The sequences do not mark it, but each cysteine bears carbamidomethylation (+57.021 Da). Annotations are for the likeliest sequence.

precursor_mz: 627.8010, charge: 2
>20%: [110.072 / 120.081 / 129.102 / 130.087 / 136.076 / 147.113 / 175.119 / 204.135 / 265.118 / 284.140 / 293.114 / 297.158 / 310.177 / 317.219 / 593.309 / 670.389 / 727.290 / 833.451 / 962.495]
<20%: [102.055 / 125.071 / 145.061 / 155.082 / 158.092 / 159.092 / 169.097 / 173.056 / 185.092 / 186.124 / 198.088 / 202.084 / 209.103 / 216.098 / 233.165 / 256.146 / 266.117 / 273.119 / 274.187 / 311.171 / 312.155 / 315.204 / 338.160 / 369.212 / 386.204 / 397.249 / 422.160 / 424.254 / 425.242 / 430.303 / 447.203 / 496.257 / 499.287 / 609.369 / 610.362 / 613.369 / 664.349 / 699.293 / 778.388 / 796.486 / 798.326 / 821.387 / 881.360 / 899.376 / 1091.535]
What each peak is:
* 175.119 = y1
* 274.187 = y2
* 613.369 = y5
* 670.389 = y6
* 833.451 = y7
* 962.495 = y8
* 1091.535 = y9
* 293.114 = b2
* 422.160 = b3
* 158.092 = y1-NH3
* 499.287 = y4-NH3
* 265.118 = a2
* 102.055 = immonium E
* 136.076 = immonium Y
Shortlist:
1) YEEYGPEIVR: near certain, 99%
Mods: none
Chemical formula: C57H83N13O19
Cleavages seen: 7 of 9
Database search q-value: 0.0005
Protein: Actin-related protein 3 (ARP3, P47117)
Protein positions: 432-441
Peptide ends: one end was not made by the enzyme
Residues whose order the peaks leave open: P6-I8

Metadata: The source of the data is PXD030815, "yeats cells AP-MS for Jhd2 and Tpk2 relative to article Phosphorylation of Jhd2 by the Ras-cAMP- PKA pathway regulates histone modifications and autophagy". Sample origin: Saccharomyces cerevisiae. Sample conditions: material: affinity-purified protein complexes from cell lysate; medium: YPD rich medium; time: grown to OD600 1.0; extract: anti-FLAG or IgG bead affinity purification, on-bead trypsin digest. The protease here was trypsin. The mass spectrometer used was Q Exactive HF, with HCD as the fragmentation method.